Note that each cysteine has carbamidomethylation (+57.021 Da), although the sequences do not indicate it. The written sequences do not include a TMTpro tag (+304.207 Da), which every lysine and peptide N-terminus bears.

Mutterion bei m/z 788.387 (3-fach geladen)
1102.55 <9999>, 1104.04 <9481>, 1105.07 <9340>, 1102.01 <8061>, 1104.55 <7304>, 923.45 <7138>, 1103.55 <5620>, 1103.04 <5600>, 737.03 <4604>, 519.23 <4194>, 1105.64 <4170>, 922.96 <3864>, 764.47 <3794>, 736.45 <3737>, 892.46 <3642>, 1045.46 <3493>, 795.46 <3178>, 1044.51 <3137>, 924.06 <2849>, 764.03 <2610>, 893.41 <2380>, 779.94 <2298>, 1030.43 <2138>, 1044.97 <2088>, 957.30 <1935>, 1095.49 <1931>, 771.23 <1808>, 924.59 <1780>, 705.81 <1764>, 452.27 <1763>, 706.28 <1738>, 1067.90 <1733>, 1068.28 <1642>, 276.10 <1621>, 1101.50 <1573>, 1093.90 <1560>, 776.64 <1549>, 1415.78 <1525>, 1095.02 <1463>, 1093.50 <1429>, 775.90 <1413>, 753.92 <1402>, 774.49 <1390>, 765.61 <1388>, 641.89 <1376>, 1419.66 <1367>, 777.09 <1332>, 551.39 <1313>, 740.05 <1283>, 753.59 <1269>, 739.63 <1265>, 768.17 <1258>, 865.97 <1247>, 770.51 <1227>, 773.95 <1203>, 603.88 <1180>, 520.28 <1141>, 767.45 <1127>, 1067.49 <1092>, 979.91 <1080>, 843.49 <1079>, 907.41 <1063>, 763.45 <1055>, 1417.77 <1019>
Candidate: FVEDEKDEEDNETR
Estimated confidence: 99%
PTMs: only the fixed ones
Elemental formula: C87[13C]14H157N21[15N]4O39
Share of listed intensity explained: 22%
Cleavages seen: 9 of 13
Organism: Homo sapiens
Explained peaks:
276.10,y2
452.27,b1
519.23,y4
520.28,y4 isotope
551.39,b2
736.45,b7^2
763.45,y6
767.45,a4
795.46,b4
892.46,y7
893.41,y7 isotope
923.45,b10^2
979.91,b11^2
1044.51,b12^2
1095.49,b13^2

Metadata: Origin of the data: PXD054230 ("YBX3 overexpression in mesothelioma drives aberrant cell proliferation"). The sample under study is from Homo sapiens. Conditions of this sample: material: cultured cells; mixed conditions: mesothelioma patient-derived cell lines 7T, 8T, 13T and healthy primary control cells. Enzyme: trypsin. Precursors were fragmented using CID; instrument: Orbitrap Fusion Lumos. MS2 resolution: low (0.5 m/z tolerance).